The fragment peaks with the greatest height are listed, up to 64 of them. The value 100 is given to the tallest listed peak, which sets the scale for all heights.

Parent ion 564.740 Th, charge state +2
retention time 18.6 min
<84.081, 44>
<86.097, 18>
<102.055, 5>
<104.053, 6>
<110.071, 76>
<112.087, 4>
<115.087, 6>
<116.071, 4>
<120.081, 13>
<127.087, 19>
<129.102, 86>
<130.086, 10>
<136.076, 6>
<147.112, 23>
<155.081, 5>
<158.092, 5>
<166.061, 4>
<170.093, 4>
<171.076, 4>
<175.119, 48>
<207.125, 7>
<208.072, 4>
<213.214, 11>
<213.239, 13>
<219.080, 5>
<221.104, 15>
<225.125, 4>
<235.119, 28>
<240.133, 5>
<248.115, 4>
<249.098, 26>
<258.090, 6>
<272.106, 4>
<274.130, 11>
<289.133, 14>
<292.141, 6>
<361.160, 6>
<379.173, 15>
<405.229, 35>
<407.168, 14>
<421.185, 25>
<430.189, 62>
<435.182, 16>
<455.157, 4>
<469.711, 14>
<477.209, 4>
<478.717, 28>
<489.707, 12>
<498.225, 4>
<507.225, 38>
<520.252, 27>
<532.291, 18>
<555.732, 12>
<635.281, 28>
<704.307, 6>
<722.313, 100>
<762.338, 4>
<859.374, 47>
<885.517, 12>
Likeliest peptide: DGPHSDDVMR
Confidence: 0.99
PTMs: none | Elemental formula: C44H69N15O18S | Protein: Dyp-type peroxidase C-terminal domain-containing protein (DPMN_065845, A0A9D4BSD4) | Location: 353-362 | Taxon: Dreissena polymorpha | Observed mass: 1127.465 Da
Explained peaks:
<84.081, 44> unknown
<86.097, 18> unknown
<102.055, 5> unknown
<104.053, 6> imm(M)
<110.071, 76> imm(H)
<112.087, 4> imm(R-NH3)
<115.087, 6> unknown
<116.071, 4> unknown
<120.081, 13> unknown
<127.087, 19> int(GP-CO)
<129.102, 86> unknown
<130.086, 10> unknown
<136.076, 6> unknown
<147.112, 23> unknown
<155.081, 5> int(GP)
<158.092, 5> y1-NH3
<166.061, 4> unknown
<170.093, 4> unknown
<171.076, 4> unknown
<175.119, 48> y1
<207.125, 7> int(PH-CO)
<208.072, 4> unknown
<213.214, 11> unknown
<213.239, 13> unknown
<219.080, 5> unknown
<221.104, 15> unknown
<225.125, 4> unknown
<235.119, 28> int(PH)
<240.133, 5> unknown
<248.115, 4> unknown
<249.098, 26> unknown
<258.090, 6> unknown
<272.106, 4> unknown
<274.130, 11> unknown
<289.133, 14> y2-NH3
<292.141, 6> int(GPH)
<361.160, 6> unknown
<379.173, 15> a4
<405.229, 35> y3
<407.168, 14> b4
<421.185, 25> y7-H2O²⁺
<430.189, 62> y7²⁺
<435.182, 16> unknown
<455.157, 4> unknown
<469.711, 14> y8-H2O²⁺
<477.209, 4> unknown
<478.717, 28> y8²⁺
<489.707, 12> unknown
<498.225, 4> y9-H2O²⁺
<507.225, 38> y9²⁺
<520.252, 27> y4
<532.291, 18> unknown
<555.732, 12> precursor-H2O²⁺
<635.281, 28> y5
<704.307, 6> y6-H2O
<722.313, 100> y6
<762.338, 4> unknown
<859.374, 47> y7
<885.517, 12> unknown

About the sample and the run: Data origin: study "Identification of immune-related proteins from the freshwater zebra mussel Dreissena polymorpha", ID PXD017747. Sample species: Dreissena polymorpha. Digestion: trypsin. Mass spectrometer used: Q Exactive HF.